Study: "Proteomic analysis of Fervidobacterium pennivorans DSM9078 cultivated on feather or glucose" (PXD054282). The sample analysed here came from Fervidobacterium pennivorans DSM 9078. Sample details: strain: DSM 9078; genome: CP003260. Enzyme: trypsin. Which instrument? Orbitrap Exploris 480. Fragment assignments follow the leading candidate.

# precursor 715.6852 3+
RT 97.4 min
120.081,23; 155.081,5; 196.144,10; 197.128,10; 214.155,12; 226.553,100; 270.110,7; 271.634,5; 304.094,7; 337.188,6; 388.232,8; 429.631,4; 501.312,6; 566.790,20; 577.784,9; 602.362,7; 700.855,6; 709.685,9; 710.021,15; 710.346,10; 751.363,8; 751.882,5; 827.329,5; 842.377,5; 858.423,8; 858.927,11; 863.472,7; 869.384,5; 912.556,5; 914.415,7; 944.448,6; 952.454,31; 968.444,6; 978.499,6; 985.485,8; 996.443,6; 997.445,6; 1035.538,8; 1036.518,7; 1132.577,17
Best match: no reliable match